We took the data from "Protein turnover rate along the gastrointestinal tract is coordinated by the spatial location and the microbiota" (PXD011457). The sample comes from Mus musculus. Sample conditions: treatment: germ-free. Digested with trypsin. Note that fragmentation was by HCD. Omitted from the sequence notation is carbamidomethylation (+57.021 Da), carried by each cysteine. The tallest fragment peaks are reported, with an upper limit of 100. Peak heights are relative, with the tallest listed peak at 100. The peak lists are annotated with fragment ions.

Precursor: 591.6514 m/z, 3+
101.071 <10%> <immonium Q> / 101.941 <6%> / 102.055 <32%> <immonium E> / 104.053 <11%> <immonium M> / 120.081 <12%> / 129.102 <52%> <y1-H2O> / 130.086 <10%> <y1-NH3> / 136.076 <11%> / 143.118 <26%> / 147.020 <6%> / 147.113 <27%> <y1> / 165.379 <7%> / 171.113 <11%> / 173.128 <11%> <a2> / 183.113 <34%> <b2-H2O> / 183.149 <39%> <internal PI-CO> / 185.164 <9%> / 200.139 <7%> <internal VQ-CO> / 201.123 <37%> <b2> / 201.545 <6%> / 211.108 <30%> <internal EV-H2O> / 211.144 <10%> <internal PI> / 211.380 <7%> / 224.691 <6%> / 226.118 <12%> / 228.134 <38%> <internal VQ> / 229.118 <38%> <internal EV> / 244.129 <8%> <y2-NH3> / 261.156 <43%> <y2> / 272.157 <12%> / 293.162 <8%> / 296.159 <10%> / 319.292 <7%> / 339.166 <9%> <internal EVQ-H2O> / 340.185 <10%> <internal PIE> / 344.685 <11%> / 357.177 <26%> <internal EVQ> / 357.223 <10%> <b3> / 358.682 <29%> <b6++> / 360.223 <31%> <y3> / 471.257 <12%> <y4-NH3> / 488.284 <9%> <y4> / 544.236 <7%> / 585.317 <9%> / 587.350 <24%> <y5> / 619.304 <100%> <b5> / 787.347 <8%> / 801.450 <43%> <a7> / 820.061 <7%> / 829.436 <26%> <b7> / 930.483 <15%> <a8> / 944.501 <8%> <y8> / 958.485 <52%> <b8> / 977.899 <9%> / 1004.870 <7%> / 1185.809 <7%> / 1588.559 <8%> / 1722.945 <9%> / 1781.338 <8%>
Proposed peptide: TVRMMPIEVEVQVNK, almost certain
Explained intensity: 77%; Observed mass: 1771.932 Da